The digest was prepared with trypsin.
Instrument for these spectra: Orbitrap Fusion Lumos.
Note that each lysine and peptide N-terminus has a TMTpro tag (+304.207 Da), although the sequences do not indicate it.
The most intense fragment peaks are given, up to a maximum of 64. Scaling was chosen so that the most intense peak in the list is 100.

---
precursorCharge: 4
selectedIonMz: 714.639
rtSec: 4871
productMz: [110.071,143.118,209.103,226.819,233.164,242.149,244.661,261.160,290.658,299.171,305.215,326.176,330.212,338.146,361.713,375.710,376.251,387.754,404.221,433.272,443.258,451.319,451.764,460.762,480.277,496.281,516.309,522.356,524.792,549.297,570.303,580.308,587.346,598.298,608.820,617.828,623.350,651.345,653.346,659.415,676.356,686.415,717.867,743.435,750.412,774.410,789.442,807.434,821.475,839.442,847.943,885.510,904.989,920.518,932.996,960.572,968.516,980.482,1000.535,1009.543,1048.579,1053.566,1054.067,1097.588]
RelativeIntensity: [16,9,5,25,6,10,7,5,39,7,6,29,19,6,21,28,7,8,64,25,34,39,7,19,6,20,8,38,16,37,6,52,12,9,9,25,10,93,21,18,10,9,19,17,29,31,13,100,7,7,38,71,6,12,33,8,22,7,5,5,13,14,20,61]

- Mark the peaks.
  m/z 110.071: Imm-H
m/z 209.103: int(AH)
m/z 233.164: int(LF-CO)
m/z 242.149: int(GLA)
m/z 261.160: int(LF)
m/z 299.171: int(GLAG)
m/z 305.215: cleaved tag
m/z 330.212: y3(2+)
m/z 338.146: int(EAH)
m/z 376.251: b1
m/z 433.272: b2
m/z 443.258: y5(2+)
m/z 451.319: y1
m/z 516.309: b3-CH4SO
m/z 522.356: y2
m/z 549.297: y7(2+)
m/z 580.308: b3
m/z 587.346: b4-CH4SO
m/z 608.820: y8-H2O(2+)
m/z 617.828: y8(2+)
m/z 623.350: a4
m/z 651.345: b4
m/z 653.346: y9(2+)
m/z 659.415: y3
m/z 686.415: b5-CH4SO
m/z 717.867: y10(2+)
m/z 743.435: b6-CH4SO
m/z 750.412: b5
m/z 774.410: y11(2+)
m/z 807.434: b6
m/z 847.943: y12(2+)
m/z 885.510: y5
m/z 920.518: b7
m/z 932.996: y14(2+)
m/z 968.516: y15(2+)
m/z 1000.535: y6
m/z 1048.579: b9
m/z 1053.566: y17(2+)
m/z 1054.067: y17(2+) 13C
m/z 1097.588: y7

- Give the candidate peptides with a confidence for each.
  AGM[+15.9949]AVGLAGLFIEAHPDPEHAK, probability 0.99